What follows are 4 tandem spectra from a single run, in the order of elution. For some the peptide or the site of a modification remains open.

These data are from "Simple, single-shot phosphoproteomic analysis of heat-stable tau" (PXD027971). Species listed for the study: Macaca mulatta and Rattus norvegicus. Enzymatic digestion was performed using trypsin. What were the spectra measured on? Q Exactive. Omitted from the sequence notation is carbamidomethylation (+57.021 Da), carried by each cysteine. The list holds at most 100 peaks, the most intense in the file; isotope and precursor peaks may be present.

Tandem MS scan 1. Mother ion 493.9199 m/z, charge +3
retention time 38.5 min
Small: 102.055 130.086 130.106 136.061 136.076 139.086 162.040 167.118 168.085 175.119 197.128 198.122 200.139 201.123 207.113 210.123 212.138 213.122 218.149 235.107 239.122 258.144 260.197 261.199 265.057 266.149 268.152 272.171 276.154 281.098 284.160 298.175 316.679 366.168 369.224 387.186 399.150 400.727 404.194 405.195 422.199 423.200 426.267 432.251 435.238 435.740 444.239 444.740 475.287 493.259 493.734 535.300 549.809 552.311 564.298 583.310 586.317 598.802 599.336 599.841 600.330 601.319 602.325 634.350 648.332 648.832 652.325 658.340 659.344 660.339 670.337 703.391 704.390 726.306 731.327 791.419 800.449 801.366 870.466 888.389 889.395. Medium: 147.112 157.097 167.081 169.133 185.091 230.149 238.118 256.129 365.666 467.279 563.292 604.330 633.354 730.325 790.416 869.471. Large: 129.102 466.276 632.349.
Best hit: SPVTKS[Phospho]PVEEKAK - 0.99
Modified residues: phosphorylation on S6
Molecular formula: C61H107N16O24P
Precursor mass error: -0.2 ppm
Bond coverage: 8 of 12
Measured neutral mass: 1478.738 Da
Peak annotations:
102.055	immonium E
129.102	y1-H2O
130.086	y1-NH3
130.106	y1-H2O isotope
147.112	y1
157.097	a2
167.081	b2-H2O
168.085	b2-H2O isotope
185.091	b2
200.139	y2-H2O
201.123	y2-NH3
218.149	y2
266.149	b3-H2O
284.160	b3
298.175	int(PVT)
387.186	int(EEK)
400.727	y7 2+
426.267	int(PVTK)
435.238	y8-H3PO4 2+
435.740	y8-H3PO4 2+ isotope
475.287	y4
549.809	y10-H3PO4 2+
583.310	int(PVEEK)
586.317	y5-H2O
598.802	y10 2+
604.330	y5
648.332	y11 2+
648.832	y11 2+ isotope
703.391	y6
704.390	y6 isotope
800.449	y7
869.471	y8-H3PO4
870.466	y8-H3PO4 isotope

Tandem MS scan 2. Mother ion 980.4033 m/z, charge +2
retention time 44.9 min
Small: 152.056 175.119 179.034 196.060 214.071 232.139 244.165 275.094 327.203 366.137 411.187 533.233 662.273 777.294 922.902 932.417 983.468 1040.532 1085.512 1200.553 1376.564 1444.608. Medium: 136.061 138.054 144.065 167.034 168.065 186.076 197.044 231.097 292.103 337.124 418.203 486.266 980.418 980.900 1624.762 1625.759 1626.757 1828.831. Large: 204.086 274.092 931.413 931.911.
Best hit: RITDS[Phospho]SVQTDDEDGEGR - 0.35; else RITDSS[Phospho]VQTDDEDGEGR - 0.30; else RITDSSVQT[Phospho]DDEDGEGR - 0.25
Measured neutral mass: 1958.792 Da
Peak annotations, assuming the first:
175.119	y1
232.139	y2
418.203	y4
486.266	b4
533.233	y5
662.273	y6
777.294	y7
931.413	p-H3PO4 2+
931.911	p-H3PO4 2+ isotope
932.417	p-H3PO4 2+ 2nd isotope
1085.512	b10-H3PO4
1200.553	b11-H3PO4
1376.564	y13-H3PO4
1444.608	b13-H3PO4

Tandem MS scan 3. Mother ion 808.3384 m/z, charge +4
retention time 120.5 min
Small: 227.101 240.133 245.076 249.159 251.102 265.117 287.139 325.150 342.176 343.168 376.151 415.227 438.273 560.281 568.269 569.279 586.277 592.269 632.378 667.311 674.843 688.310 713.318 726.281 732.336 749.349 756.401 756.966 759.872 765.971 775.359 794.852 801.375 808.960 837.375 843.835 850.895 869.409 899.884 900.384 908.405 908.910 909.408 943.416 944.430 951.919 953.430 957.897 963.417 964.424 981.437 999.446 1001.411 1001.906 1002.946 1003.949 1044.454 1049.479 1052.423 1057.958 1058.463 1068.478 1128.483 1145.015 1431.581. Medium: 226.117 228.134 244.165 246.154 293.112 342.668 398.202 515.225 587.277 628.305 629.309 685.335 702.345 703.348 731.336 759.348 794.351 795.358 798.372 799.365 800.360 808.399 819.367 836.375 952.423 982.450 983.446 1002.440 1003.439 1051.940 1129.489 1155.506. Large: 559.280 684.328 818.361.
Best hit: TPQASTYSYETSDLCY[Phospho]TAEKKS[Phospho]PSEAR - 0.75; else TPQASTYSYETSDLCYT[Phospho]AEKKS[Phospho]PSEAR - 0.15; else TPQASTYSYETS[Phospho]DLCYTAEKKS[Phospho]PSEAR - 0.10
Measured neutral mass: 3229.324 Da
Peak annotations, assuming the first:
246.154	y2
398.202	b4
559.280	y5
560.281	y5 isotope
568.269	b6-H2O
586.277	b6
628.305	y6-H3PO4
629.309	y6-H3PO4 isotope
726.281	y6
731.336	b7-H2O
732.336	b7-H2O isotope
749.349	b7
756.401	y7-H3PO4
818.361	b8-H2O
819.367	b8-H2O isotope
836.375	b8
837.375	b8 isotope
843.835	y13 2+
952.423	y16-H3PO4 2+
957.897	y15 2+
981.437	b9-H2O
999.446	b9
1001.411	y16 2+
1001.906	y16 2+ isotope
1051.940	y17 2+
1128.483	b10
1431.581	b13

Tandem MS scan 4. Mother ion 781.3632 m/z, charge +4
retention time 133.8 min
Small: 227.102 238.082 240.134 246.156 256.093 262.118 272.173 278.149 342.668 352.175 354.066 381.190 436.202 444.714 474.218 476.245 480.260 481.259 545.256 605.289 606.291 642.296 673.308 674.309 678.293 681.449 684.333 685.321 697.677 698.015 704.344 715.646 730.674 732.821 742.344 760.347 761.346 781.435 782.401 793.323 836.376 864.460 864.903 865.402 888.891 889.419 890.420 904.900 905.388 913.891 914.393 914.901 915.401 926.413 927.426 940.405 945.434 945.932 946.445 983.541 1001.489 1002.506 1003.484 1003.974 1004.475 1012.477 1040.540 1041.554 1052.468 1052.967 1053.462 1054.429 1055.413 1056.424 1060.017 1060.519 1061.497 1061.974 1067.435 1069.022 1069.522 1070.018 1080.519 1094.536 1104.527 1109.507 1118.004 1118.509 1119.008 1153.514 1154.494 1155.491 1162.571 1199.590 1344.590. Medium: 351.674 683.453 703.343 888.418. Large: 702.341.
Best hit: SEKEAQSPS[Phospho]PPHPVSMGPPTLWPETEAR - 0.85; else SEKEAQSPSPPHPVS[Phospho]MGPPTLWPETEAR - 0.10
Modified residues: phosphorylation on S9
Molecular formula: C133H205N36O47PS
Precursor mass error: +0.7 ppm
Bond coverage: 11 of 27
Species: Macaca mulatta
Measured neutral mass: 3121.424 Da
Peak annotations, assuming the first:
227.102	int(PE)
246.156	y2
342.668	y6-H2O 2+
351.674	y6 2+
352.175	y6 2+ isotope
436.202	y7-NH3 2+
444.714	y7 2+
474.218	b4
476.245	y4
545.256	b5
605.289	y5
606.291	y5 isotope
673.308	b6
674.309	b6 isotope
684.333	y6-H2O
685.321	y6-NH3
702.341	y6
703.343	y6 isotope
704.344	y6 2nd isotope
742.344	b7-H2O
760.347	b7
761.346	b7 isotope
864.903	b17-H3PO4 2+
865.402	b17-H3PO4 2+ isotope
888.418	y7
889.419	y7 isotope
890.420	y7 2nd isotope
905.388	b17-NH3 2+
913.891	b17 2+
914.393	b17 2+ isotope
914.901	b17 2+ 2nd isotope
915.401	b17 2+ 3rd isotope
926.413	b9-H3PO4
1012.477	y27 3+
1052.468	b20-H2O 2+
1052.967	b20-H2O 2+ isotope
1053.462	b20-H2O 2+ 2nd isotope
1069.022	b21-H3PO4 2+
1069.522	b21-H3PO4 2+ isotope
1070.018	b21-H3PO4 2+ 2nd isotope
1109.507	b21-NH3 2+
1118.004	b21 2+
1118.509	b21 2+ isotope
1119.008	b21 2+ 2nd isotope